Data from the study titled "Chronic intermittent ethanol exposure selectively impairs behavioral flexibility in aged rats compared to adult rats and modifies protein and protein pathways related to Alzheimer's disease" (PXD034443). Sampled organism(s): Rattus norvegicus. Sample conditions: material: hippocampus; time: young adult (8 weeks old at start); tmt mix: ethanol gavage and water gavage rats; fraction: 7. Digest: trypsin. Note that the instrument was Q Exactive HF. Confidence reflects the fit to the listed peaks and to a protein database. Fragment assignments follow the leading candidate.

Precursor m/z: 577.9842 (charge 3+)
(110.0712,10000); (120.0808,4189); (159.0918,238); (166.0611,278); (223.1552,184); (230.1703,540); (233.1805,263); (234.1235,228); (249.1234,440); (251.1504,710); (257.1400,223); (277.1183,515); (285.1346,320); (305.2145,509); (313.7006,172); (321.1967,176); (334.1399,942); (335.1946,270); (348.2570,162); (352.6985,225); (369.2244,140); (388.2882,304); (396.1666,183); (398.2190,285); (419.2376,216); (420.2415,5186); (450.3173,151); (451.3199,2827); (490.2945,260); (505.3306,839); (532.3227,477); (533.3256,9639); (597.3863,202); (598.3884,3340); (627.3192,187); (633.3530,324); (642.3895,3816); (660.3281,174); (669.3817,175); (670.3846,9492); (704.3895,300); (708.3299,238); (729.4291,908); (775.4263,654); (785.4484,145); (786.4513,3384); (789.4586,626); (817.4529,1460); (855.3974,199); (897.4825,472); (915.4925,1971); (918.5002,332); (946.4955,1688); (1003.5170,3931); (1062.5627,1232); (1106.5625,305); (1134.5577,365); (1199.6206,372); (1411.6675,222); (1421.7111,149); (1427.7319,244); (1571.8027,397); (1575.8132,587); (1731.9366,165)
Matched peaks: H immonium 110.0712, b2 533.3256, b3 670.3846, b1 420.2415, F immonium 120.0808, b6 1003.5170, a3 642.3895, y4 786.4513, y2 598.3884, y1 451.3199, y5 915.4925, b5 946.4955, b4 817.4529, y6 1062.5627, int FEG 334.1399, y3 729.4291, a2 505.3306, int LH 251.1504, a4 789.4586, int FE 277.1183, tag ion 305.2145, y5-H2O 897.4825, int FE-CO 249.1234, y7 1199.6206, b7 1134.5577, a5 918.5002, int HF 285.1346, a7 1106.5625, int LHF 398.2190, int HF-CO 257.1400, int LH-CO 223.1552, prec 1731.9366
Call: [TMTpro]-DLHFEGMFK[TMTpro]
Confidence in the match: almost certain
Runners-up: none
Error: -0.2 ppm | Explained intensity: 89%